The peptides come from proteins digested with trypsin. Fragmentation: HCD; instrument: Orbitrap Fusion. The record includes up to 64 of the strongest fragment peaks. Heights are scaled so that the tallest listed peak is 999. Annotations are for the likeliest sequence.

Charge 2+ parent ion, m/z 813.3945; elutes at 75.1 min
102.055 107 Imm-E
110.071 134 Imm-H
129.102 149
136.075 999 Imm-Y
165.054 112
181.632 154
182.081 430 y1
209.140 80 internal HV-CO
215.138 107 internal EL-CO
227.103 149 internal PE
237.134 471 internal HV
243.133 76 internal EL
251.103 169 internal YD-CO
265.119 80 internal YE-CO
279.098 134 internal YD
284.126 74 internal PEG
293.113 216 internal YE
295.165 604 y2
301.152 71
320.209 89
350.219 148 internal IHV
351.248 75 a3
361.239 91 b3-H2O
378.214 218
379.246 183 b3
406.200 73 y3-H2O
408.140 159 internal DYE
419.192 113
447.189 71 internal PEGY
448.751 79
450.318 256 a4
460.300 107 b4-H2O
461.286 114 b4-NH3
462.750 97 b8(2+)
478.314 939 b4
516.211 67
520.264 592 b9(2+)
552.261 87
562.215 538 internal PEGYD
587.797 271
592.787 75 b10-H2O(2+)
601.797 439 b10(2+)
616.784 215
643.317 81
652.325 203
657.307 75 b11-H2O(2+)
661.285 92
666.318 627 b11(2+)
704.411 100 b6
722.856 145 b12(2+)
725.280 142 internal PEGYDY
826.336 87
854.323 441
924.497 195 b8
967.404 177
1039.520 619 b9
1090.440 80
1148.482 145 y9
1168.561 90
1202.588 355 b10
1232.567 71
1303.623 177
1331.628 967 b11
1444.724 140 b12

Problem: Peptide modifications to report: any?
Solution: Nope.

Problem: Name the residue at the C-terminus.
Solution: That is tyrosine (Y).

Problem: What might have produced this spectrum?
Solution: KIHVPEGYDYELY, 0.99

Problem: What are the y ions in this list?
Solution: y1, y2 and y9.

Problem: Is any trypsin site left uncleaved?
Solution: The peptide has 1, after K1.

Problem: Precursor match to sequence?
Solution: By calculation the m/z is 813.3959, which means an error of -1.8 ppm.

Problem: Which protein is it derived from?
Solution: UDP-arabinopyranose mutase 2 (RGP2, Q9LFW1), residues 58 to 70.